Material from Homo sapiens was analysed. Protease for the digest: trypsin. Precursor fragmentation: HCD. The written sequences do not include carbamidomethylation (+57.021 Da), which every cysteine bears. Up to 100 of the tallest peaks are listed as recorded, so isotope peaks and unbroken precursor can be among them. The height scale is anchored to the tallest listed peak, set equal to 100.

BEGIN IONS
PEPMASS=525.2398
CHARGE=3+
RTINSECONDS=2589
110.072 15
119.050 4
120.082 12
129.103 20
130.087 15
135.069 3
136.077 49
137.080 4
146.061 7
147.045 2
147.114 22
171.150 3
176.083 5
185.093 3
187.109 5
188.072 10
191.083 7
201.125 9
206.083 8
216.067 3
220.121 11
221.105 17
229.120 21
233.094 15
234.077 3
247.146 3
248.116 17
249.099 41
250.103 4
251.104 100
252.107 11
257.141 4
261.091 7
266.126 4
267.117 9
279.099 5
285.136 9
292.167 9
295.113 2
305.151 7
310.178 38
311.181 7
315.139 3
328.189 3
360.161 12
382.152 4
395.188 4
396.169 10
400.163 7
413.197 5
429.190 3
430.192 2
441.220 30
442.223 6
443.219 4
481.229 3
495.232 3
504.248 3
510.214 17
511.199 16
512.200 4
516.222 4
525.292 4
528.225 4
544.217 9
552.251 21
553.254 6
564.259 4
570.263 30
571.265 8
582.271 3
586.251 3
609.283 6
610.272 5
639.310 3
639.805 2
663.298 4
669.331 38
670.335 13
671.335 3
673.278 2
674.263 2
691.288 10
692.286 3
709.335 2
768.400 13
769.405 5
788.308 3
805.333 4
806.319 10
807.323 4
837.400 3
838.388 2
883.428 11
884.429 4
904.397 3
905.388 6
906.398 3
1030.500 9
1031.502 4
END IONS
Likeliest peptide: DYQHFN[Deamidated]VVEMYK
Confidence in the match: 99%
Mass error: +3.6 ppm; Intensity explained: 70%; Taxon: Homo sapiens; Neutral mass: 1572.698 Da
Peak annotations:
147.114 → y1
310.178 → y2
441.220 → y3
570.263 → y4
669.331 → y5
768.400 → y6
883.428 → y7
1030.500 → y8
279.099 → b2
544.217 → b4
691.288 → b5
806.319 → b6
905.388 → b7
129.103 → y1-H2O
130.087 → y1-NH3
292.167 → y2-H2O
552.251 → y4-H2O
639.310 → y10-H2O++
261.091 → b2-H2O
673.278 → b5-H2O
674.263 → b5-NH3
788.308 → b6-H2O
251.104 → a2
516.222 → a4
201.125 → VE-CO internal
229.120 → VE internal
257.141 → HF-CO internal
266.126 → QH internal
267.117 → MY-CO internal
285.136 → HF internal
295.113 → MY internal
328.189 → VVE internal
360.161 → VEM internal
400.163 → HFN[Deamidated] internal
413.197 → QHF internal
429.190 → YQH internal
443.219 → N[Deamidated]VVE internal
528.225 → QHFN[Deamidated] internal
110.072 → imm(H)
120.082 → imm(F)
136.077 → imm(Y)
137.080 → imm(Y) iso1
252.107 → a2 iso1
311.181 → y2 iso1
442.223 → y3 iso1
553.254 → y4-H2O iso1
571.265 → y4 iso1
670.335 → y5 iso1
671.335 → y5 iso2
692.286 → b5 iso1
769.405 → y6 iso1
807.323 → b6 iso1
884.429 → y7 iso1
906.398 → b7 iso1
1031.502 → y8 iso1